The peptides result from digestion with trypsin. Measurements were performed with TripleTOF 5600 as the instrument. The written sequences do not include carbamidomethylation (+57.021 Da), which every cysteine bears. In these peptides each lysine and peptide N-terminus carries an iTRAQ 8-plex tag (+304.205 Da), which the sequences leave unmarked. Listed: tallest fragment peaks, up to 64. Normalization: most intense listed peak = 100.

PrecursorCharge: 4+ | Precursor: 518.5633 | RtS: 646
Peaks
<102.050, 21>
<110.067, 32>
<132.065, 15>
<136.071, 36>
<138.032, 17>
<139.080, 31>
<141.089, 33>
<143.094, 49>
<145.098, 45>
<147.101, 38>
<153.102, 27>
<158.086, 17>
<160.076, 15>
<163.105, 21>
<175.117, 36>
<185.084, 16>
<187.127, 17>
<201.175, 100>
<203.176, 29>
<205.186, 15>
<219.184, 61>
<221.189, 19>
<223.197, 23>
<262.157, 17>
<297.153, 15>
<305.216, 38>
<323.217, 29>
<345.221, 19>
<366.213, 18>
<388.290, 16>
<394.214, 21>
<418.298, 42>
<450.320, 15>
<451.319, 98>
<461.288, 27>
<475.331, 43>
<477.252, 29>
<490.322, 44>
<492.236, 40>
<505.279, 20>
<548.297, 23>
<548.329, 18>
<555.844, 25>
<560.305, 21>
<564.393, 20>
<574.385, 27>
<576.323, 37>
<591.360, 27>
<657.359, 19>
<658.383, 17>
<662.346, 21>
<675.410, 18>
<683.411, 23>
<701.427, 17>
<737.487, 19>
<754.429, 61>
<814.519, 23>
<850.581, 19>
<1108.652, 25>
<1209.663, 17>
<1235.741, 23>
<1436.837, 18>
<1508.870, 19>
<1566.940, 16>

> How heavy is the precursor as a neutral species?
2070.224 Da, the result of (m/z minus 1.00728) times 4.

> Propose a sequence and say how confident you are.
{"LKEEQEAAIK": "98%"}

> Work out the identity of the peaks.
451.319 y1 | 564.393 y2 | 418.298 b1 | 850.581 b2 | 490.322 b3 2+ | 1436.837 b7 | 754.429 b8 2+

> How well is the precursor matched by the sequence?
Computed m/z 518.5686, giving -10.2 ppm error.

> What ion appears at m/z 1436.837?
The peak at m/z 1436.837 comes from b7, that is, the first 7 residues (LKEEQEA), charge 1+.

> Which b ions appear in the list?
b1, b2, b3, b7 and b8.

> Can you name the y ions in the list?
y1 and y2.